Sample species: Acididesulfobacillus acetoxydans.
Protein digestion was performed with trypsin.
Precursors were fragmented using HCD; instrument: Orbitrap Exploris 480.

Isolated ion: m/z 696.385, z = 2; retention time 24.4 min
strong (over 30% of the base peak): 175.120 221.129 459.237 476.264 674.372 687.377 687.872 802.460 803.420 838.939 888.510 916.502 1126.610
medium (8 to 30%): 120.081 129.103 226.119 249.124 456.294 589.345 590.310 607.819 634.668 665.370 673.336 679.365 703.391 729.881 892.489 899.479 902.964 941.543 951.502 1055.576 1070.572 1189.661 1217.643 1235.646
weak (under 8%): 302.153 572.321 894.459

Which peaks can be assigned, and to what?
175.120 is y1 +R; 476.264 is y4 +PGF; 589.345 is y5 +I; 703.391 is y6 +N; 802.460 is y7 +V; 572.321 is y10++ +ANR; 249.124 is b2 +TF; 590.310 is b5 +ANR; 803.420 is b7 +VN; 916.502 is b8 +I; 1070.572 is b10 +PG; 1217.643 is b11 +F; 459.237 is y4-NH3; 941.543 is y8-NH3; 1055.576 is y9-NH3; 1126.610 is y10-NH3; 302.153 is b3-H2O; 899.479 is b8-NH3; 221.129 is a2; 888.510 is a8; 687.377 is precursor-H2O++; 687.872 is precursor-NH3++; 120.081 is immonium F

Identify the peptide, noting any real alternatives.
1. TFANRVNIPGFR [99%]

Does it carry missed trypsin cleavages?
Cleavage was missed after R5, for a total of 1.

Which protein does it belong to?
Trigger factor (tig, A0A8S0Y1G2), residues 34 to 45.